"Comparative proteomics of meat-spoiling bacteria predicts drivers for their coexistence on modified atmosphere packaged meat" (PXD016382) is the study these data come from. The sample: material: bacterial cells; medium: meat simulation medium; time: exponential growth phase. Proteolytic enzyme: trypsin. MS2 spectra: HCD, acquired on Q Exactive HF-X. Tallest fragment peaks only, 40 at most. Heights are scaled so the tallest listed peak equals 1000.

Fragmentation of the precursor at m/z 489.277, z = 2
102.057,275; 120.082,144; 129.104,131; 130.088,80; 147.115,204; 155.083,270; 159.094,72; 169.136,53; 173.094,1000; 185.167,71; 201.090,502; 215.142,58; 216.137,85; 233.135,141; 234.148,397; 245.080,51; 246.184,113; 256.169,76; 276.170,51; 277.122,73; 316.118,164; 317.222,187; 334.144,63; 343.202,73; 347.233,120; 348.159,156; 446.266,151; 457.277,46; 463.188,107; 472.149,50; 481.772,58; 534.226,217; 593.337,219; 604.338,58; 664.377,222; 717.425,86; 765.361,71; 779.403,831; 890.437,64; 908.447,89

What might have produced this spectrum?
M[+15.9949]IIVDGVSK (firm, 98%)

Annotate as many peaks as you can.
130.088 → y1-17
147.115 → y1
216.137 → y2-18
233.135 → a2
234.148 → y2
604.338 → y6
717.425 → y7

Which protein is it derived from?
Aminotransferase (KII88_07490, A0AB35G087, Leuconostoc gelidum), residues 227 to 235 (not unique: other genes encoding it, 2).

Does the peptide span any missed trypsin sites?
No, none.

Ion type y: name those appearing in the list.
y1, y2, y6 and y7.

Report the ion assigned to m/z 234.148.
The peak at m/z 234.148 comes from y2, that is, the last 2 residues (SK), charge 1+.